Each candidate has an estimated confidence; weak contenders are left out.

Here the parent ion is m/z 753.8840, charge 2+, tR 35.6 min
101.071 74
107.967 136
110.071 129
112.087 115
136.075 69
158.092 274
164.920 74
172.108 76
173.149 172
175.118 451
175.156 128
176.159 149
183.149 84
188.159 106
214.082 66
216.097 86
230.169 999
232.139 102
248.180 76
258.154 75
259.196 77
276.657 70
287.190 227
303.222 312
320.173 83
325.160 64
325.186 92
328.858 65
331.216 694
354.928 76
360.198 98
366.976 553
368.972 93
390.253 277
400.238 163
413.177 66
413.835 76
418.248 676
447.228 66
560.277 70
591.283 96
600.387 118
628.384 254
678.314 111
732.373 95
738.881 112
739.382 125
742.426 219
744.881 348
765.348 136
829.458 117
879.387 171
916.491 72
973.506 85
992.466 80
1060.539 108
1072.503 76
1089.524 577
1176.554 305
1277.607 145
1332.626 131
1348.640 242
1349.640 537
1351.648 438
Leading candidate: [TMT6plex]-TSPLNSSGSSQGR (near certain)
Modified residues: a TMT 6/10/11-plex tag on the N-terminus | Bond coverage: 12 of 12 | From protein: Poly(A) polymerase alpha (Papola, Q61183) | Residues: 544-556 | Organism: Mus musculus | Residues the ladder does not order: none
Peaks accounted for: 101.071 Imm-Q, 112.087 Imm-R-NH3, 158.092 y1-NH3, 175.118 y1, 216.097 internal SQ, 230.169 cleaved tag, 232.139 y2, 303.222 a1, 325.186 internal PLN, 331.216 b1, 360.198 y3, 390.253 a2, 400.238 b2-H2O, 418.248 b2, 447.228 y4, 591.283 y6, 600.387 a4, 628.384 b4, 678.314 y7, 742.426 b5, 744.881 precursor-H2O 2+, 765.348 y8, 829.458 b6, 879.387 y9, 916.491 b7, 973.506 b8, 992.466 y10, 1060.539 b9, 1072.503 y11-NH3, 1089.524 y11, 1176.554 y12

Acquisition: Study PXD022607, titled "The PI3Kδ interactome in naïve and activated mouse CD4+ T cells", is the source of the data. Sample organism: Mus musculus. Sample conditions: material: CD4+ T cell blasts; extract: streptavidin affinity purification; mixed: p110δ-AviTag vs control pull-down, unstimulated vs TCR-stimulated. For digestion, trypsin was used. MS2 spectra: HCD, acquired on Q Exactive Plus.